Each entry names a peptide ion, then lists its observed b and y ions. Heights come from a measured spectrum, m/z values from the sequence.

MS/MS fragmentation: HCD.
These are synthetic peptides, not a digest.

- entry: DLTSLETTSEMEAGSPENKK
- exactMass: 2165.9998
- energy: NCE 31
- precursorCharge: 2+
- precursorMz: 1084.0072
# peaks
147.113 60 (y(1))
229.118 549 (b(2))
275.208 110 (y(2))
330.166 420 (b(3))
389.251 210 (y(3))
417.198 210 (b(4))
530.282 110 (b(5))
615.346 999 (y(5))
659.325 200 (b(6))
702.378 240 (y(6))
754.849 60 (y(14)++)
759.400 500 (y(7))
819.370 100 (y(15)++)
830.437 500 (y(8))
861.420 40 (b(8))
875.912 70 (y(16)++)
919.428 200 (y(17)++)
959.479 290 (y(9))
969.952 200 (y(18)++)
1090.520 370 (y(10))
1219.562 250 (y(11))
1306.594 579 (y(12))
1407.642 480 (y(13))
1508.690 649 (y(14))
1637.732 410 (y(15))
1750.816 120 (y(16))
1837.848 100 (y(17))
END

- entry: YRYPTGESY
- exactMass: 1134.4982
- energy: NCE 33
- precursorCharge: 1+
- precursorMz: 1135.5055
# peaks
269.113 60 (y(2))
320.172 270 (b(2))
483.235 200 (b(3))
556.225 30 (y(5))
653.278 549 (y(6))
681.336 30 (b(5))
738.357 40 (b(6))
816.341 300 (y(7))
867.400 280 (b(7))
954.432 100 (b(8))
972.442 999 (y(8))
END

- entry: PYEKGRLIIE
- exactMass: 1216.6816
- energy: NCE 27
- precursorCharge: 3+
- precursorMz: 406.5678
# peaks
148.060 509 (y(1))
261.123 70 (b(2))
261.145 50 (y(2))
366.195 60 (b(6)++)
390.166 50 (b(3))
414.769 10 (y(7)++)
422.737 230 (b(7)++)
479.279 999 (b(8)++)
535.821 320 (b(9)++)
560.822 110 (y(9)++)
700.435 20 (y(6))
828.530 10 (y(7))
844.468 50 (b(7))
957.552 120 (b(8))
END

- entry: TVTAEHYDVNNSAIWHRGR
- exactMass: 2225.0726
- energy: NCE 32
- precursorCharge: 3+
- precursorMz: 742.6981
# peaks
175.119 100 (y(1))
201.123 425 (b(2))
232.140 25 (y(2))
302.171 150 (b(3))
356.194 25 (y(5)++)
373.208 100 (b(4))
502.251 25 (b(5))
639.310 100 (b(6))
655.347 425 (y(11)++)
712.861 375 (y(12)++)
794.392 674 (y(13)++)
862.922 824 (y(14)++)
927.443 425 (y(15)++)
962.962 450 (y(16)++)
1013.486 999 (y(17)++)
END

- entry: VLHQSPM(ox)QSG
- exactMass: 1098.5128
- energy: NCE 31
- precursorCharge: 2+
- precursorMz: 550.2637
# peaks
163.071 579 (y(2))
213.160 80 (b(2))
291.130 280 (y(3))
331.685 340 (b(6)++)
350.219 390 (b(3))
405.202 729 (b(7)++)
438.165 40 (y(4))
469.232 440 (b(8)++)
478.277 270 (b(4))
512.748 420 (b(9)++)
535.218 290 (y(5))
565.309 719 (b(5))
622.250 50 (y(6))
662.362 100 (b(6))
809.397 999 (b(7))
887.368 80 (y(8))
937.456 310 (b(8))
END

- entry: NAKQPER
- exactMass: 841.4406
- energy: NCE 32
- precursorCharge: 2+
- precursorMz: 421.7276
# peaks
175.119 270 (y(1))
186.087 100 (b(2))
304.162 20 (y(2))
314.182 40 (b(3))
329.188 260 (y(5)++)
364.706 160 (y(6)++)
401.214 999 (y(3))
442.241 80 (b(4))
529.273 709 (y(4))
657.368 519 (y(5))
668.336 10 (b(6))
728.405 100 (y(6))
END

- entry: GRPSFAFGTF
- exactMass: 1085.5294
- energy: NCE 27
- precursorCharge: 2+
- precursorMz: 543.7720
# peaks
166.086 909 (y(1))
214.130 130 (b(2))
267.134 400 (y(2))
308.664 30 (b(6)++)
324.155 90 (y(3))
382.198 90 (b(7)++)
398.215 20 (b(4))
410.709 190 (b(8)++)
461.233 320 (b(9)++)
471.224 70 (y(4))
542.261 10 (y(5))
545.283 140 (b(5))
616.320 759 (b(6))
763.389 999 (b(7))
820.410 859 (b(8))
873.414 70 (y(8))
921.458 699 (b(9))
END

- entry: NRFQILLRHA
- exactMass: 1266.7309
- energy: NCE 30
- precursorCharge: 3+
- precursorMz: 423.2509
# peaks
227.114 130 (y(2))
248.653 40 (y(4)++)
271.151 150 (b(2))
273.643 150 (b(4)++)
305.195 160 (y(5)++)
361.737 50 (y(6)++)
383.215 190 (y(3))
418.220 240 (b(3))
496.299 999 (y(4))
521.319 160 (b(8)++)
546.278 929 (b(4))
589.849 70 (b(9)++)
609.383 949 (y(5))
659.362 380 (b(5))
722.467 170 (y(6))
772.446 50 (b(6))
END